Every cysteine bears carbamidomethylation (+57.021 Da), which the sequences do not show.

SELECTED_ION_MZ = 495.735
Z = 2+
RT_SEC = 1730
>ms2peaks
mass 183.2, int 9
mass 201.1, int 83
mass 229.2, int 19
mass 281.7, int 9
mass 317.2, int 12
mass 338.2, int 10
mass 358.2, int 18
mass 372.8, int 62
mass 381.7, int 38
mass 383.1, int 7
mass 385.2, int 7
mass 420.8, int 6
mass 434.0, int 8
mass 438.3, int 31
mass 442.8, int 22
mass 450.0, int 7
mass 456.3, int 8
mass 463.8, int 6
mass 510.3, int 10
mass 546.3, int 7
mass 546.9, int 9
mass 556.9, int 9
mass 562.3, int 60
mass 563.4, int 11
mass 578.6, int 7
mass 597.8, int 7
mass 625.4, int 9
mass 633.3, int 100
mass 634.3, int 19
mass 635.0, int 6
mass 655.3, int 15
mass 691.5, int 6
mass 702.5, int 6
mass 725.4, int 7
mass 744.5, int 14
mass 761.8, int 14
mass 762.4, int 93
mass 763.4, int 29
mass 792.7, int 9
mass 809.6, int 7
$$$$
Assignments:
a2 201.1
b2 229.2
y4^2+ 281.7
y5^2+ 317.2
y2 338.2
b3 358.2
y6-H2O^2+ 372.8
y6^2+ 381.7
y7^2+ 438.3
y4 562.3
y4 isotope 563.4
a6 625.4
y5 633.3
y5 isotope 634.3
y6 762.4
y6 isotope 763.4
What it could be:
  DIEASHYR - confident
Calculated monoisotopic mass: 989.4567 Da
Backbone bonds with an ion: 5 of 7
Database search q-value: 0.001
Protein match: Complement C5 (C5, P01031)
Position in protein: 1385-1392
Precursor neutral mass: 989.455 Da
Peptide ends: one end was not made by the enzyme
Stretches of unproven order: S5-H6, Y7-R8

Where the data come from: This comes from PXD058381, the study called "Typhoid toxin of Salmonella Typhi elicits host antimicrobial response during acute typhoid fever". organism=Homo sapiens. Proteolysis: trypsin. MS2 spectra: CID, acquired on LTQ Orbitrap Elite. Expect fragment mass errors of up to 0.5 m/z.